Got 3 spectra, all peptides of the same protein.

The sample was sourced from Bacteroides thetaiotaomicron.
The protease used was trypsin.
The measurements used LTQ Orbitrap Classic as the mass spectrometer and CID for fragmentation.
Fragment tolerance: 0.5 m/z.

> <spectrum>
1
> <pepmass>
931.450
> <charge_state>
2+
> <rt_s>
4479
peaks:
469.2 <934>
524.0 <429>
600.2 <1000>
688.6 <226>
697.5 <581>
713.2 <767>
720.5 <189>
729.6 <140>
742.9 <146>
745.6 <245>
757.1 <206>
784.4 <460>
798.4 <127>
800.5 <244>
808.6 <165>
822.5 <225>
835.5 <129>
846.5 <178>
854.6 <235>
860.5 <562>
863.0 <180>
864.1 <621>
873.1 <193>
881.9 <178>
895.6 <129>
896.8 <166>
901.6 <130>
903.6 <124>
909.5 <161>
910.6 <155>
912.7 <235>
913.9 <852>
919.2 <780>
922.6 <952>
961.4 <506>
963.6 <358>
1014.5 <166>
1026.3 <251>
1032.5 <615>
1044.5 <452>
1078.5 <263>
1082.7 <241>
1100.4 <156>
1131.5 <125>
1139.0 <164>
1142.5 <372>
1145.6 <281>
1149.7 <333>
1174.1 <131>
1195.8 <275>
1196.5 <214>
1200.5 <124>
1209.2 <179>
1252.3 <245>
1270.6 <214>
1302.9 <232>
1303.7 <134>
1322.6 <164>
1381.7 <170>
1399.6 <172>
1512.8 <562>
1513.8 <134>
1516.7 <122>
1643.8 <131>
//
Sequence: (-17.03)-QIEDMLADKDKEIMTV, 99%
Ions assigned: 600.2 = b5; 922.6 = precursor-H2O++; 469.2 = b4; 713.2 = b6; 697.5 = y12++; 1512.8 = b13; 784.4 = b7; 1142.5 = b10; 963.6 = y8; 1149.7 = y10; 1078.5 = y9; 822.5 = b14++; 1270.6 = b11; 757.1 = b13++; 873.1 = b15++; 720.5 = y6; 1399.6 = b12; 1381.7 = b12-H2O; 1513.8 = b13 M+1; 1643.8 = b14; 835.5 = y7

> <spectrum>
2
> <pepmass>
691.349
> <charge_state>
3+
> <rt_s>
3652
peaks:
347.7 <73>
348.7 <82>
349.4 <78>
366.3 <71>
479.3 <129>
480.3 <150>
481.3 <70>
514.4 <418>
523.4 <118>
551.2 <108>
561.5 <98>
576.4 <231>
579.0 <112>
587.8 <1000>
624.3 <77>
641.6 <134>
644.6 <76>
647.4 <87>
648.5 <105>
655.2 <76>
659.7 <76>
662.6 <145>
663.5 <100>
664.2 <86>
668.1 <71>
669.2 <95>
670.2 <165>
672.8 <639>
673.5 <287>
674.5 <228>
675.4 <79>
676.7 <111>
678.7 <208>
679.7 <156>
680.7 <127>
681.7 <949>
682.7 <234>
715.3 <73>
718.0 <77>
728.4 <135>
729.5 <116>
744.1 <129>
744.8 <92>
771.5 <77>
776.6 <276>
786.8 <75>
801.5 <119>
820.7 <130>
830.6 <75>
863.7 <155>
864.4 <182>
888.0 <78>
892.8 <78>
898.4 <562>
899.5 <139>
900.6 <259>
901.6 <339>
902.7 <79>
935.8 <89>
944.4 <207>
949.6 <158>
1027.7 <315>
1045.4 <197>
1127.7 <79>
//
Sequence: AIIDSDLGIM(+15.99)PENNGEVIR, 99%
Ions assigned: 587.8 = y10++; 672.8 = y12++; 898.4 = b9; 514.4 = y9++; 1027.7 = y9; 944.4 = y17++; 1045.4 = b10; 949.6 = b18++; 899.5 = b9 M+1; 728.4 = b7; 801.5 = y7; 523.4 = b10++; 888.0 = y16++; 892.8 = b17++; 644.6 = y11++; 786.8 = y14++; 830.6 = y15++

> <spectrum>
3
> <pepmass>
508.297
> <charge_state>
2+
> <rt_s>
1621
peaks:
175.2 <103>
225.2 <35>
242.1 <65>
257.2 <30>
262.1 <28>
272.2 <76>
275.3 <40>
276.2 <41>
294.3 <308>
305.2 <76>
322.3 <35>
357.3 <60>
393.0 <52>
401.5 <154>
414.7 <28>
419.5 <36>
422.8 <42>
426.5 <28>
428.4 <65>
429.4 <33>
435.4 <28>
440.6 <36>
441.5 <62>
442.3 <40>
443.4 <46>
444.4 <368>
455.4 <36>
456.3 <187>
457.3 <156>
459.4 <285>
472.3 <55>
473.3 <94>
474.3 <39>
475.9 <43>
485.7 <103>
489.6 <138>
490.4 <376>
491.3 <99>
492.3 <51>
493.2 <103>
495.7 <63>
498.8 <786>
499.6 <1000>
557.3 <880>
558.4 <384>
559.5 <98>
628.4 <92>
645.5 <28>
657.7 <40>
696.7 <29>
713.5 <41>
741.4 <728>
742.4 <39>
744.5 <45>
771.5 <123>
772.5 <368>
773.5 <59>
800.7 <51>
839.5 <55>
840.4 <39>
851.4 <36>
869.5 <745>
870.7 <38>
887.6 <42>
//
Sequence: RDGIDALKK, 95%
Ions assigned: 499.6 = precursor-H2O++; 557.3 = b5; 869.5 = b8; 741.4 = b7; 558.4 = b5 M+1; 459.4 = y4; 628.4 = b6; 272.2 = b2; 744.5 = y7; 275.3 = y2; 742.4 = b7 M+1; 870.7 = b8 M+1; 851.4 = b8-H2O; 257.2 = y2-H2O

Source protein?
Ribosome-recycling factor (frr, Q8A5J0).

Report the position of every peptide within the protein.
AIIDSDLGIMPENNGEVIR (83-101), RDGIDALKK (135-143), QIEDMLADKDKEIMTV (171-186).

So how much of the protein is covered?
In residues: 44 of 186, or 24%.